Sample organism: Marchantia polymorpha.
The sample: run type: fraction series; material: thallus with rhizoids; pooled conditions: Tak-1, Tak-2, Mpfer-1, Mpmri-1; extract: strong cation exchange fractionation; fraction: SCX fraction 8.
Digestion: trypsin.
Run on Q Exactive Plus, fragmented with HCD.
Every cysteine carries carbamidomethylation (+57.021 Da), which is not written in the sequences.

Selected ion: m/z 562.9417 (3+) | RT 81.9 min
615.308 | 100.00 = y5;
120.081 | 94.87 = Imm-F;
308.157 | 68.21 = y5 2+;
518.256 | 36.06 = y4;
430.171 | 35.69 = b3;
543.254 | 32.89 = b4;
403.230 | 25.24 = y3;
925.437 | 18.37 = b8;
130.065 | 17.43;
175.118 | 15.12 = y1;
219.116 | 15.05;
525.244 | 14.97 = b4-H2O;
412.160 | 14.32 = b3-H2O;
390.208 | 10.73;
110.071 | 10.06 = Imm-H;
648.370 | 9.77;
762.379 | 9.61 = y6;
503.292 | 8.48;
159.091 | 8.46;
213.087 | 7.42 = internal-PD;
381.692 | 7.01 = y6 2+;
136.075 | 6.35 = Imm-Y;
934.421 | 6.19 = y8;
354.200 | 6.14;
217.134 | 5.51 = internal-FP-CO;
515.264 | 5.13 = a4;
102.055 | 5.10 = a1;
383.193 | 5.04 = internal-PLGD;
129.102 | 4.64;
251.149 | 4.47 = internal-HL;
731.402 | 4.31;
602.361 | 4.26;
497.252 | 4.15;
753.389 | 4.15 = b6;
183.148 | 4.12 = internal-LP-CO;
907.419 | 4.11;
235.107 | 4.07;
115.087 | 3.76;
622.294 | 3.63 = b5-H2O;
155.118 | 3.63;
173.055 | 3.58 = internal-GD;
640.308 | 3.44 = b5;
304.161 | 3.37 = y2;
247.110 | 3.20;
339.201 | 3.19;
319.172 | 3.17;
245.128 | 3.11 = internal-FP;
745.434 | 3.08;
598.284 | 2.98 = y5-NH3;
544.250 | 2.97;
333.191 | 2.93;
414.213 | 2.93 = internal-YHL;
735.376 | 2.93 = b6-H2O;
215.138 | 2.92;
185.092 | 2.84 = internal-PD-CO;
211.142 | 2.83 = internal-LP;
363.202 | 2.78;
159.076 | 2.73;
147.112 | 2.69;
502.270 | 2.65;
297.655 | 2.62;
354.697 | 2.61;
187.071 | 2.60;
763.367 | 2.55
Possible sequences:
- EYHLPLGDFPDVER (secure)
Mods: none
Molecular formula: C77H111N19O24
Theoretical neutral mass: 1685.8049 Da
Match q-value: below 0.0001
Neutral mass: 1685.803 Da
Order not shown by the fragments: E1-H3, G7-D8
Probable co-eluting peptide: ELENKDILEVIASGR, 3+, precursor 562.64. Ions: y3 319.172, y4 390.208, y5 503.292, y6 602.361, y7 731.402